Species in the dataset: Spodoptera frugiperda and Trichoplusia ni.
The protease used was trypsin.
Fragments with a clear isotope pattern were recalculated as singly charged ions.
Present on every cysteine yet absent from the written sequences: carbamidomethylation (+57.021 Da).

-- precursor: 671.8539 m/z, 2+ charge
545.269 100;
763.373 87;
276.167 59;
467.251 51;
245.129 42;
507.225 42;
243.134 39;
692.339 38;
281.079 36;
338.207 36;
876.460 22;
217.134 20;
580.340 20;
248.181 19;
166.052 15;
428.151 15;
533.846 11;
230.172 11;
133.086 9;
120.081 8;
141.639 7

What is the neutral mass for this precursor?
By the relation M = (m/z − 1.00728) × 2, M is 1341.693 Da.

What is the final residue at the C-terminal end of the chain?
Arginine, i.e. R.

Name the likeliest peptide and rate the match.
[-17.0265]-QLLELAFPGDTR [secure]

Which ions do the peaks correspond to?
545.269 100 [y5];
763.373 87 [y7];
276.167 59 [y2];
467.251 51 [b4];
245.129 42 [internal FP];
507.225 42 [?];
243.134 39 [internal LE];
692.339 38 [y6];
281.079 36 [?];
338.207 36 [b3];
876.460 22 [y8];
217.134 20 [internal FP-CO];
580.340 20 [b5];
248.181 19 [?];
166.052 15 [?];
428.151 15 [?];
533.846 11 [?];
230.172 11 [?];
133.086 9 [?];
120.081 8 [F immonium];
141.639 7 [?]

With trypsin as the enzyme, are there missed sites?
None present.

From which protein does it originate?
Hermansky-Pudlak syndrome 1 protein homolog isoform X1 (LOC113497946, A0A7E5VZQ6, Trichoplusia ni), residues 534 to 545.

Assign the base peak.
Ion y5 is the peak at m/z 545.269: the last 5 residues (PGDTR), charge 1+.